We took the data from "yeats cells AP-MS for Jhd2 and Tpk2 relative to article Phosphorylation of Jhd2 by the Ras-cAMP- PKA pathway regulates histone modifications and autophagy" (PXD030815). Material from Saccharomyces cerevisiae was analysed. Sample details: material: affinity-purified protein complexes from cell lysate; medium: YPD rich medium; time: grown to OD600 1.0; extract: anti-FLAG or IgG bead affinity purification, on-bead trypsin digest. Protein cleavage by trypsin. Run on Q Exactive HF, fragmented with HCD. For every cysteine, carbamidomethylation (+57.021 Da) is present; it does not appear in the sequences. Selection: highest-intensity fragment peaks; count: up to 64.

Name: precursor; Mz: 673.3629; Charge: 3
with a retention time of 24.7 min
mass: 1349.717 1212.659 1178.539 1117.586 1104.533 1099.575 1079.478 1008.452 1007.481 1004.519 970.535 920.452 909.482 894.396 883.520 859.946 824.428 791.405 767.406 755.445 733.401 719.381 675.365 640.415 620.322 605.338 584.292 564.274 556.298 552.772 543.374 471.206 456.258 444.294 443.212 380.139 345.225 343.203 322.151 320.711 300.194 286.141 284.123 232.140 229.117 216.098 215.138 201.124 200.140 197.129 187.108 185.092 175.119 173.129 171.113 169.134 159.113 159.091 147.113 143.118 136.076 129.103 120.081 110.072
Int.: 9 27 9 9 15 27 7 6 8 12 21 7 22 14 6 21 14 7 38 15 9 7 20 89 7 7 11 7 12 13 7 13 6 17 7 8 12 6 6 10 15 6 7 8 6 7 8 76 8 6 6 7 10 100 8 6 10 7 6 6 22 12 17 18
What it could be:
1) SLVANPSHLESQDPVVLGR	99%
Modified residues: none
Elemental formula: C87H144N26O29
Precursor error: +3.8 ppm
Bond coverage: 14 of 18
Species: Saccharomyces cerevisiae
Precursor neutral mass: 2017.067 Da
Order not shown by the fragments: S1-L2, P6-S7, S11-Q12, P14-V15
Annotation:
ion	m/z
a2	173.129
y6	640.415
b2	201.124
y14++	767.406
y11	1212.659
y10	1099.575
y17++	909.482
y9	970.535
y16++	859.946
y12++	675.365
imm H	110.072
y4	444.294
y7	755.445
b3	300.194
y15++	824.428
y3	345.225
y6++	320.711
y1	175.119
y12	1349.717
y2	232.140
internal VA	171.113
internal PS	185.092
internal SQ	216.098
internal VA-CO	143.118
internal PV	197.129
internal PSH	322.151
internal PV-CO	169.134